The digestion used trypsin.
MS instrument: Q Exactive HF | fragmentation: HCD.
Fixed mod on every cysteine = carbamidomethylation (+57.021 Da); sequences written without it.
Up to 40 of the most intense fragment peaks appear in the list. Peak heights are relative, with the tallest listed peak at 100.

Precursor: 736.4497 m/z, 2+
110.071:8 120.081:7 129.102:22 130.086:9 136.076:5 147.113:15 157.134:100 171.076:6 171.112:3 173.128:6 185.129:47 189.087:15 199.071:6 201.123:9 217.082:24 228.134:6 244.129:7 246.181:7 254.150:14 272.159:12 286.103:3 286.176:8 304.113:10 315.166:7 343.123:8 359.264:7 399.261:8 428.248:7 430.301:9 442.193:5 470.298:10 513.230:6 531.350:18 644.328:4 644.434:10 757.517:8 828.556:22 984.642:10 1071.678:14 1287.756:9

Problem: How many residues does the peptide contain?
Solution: Number of residues: 15.

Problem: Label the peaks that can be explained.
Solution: y1-H2O at 129.102 | y1-NH3 at 130.086 | y1 at 147.113 | a2 at 157.134 | int(VA) at 171.112 | int(IS-CO) at 173.128 | b2 at 185.129 | int(SE-CO) at 189.087 | int(SE-H2O) at 199.071 | int(IS) at 201.123 | int(SE) at 217.082 | int(GVA) at 228.134 | int(SGV) at 244.129 | y2 at 246.181 | b3-H2O at 254.150 | b3 at 272.159 | int(SES-H2O) at 286.103 | int(ITA) at 286.176 | int(SES) at 304.113 | int(SGVA) at 315.166 | y3 at 359.264 | int(ALIT) at 399.261 | y4 at 430.301 | y5 at 531.350 | b7 at 644.328 | y6 at 644.434 | y7 at 757.517 | y8 at 828.556 | y10 at 984.642 | y11 at 1071.678 | y13 at 1287.756

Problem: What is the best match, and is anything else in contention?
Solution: AISESGVALITALVK
Confidence in the match: 0.99
Also possible: -

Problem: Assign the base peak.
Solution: That's a2 at m/z 157.134, in other words the first 2 residues (AI), charge 1+, minus CO.

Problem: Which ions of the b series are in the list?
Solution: b2, b3 and b7.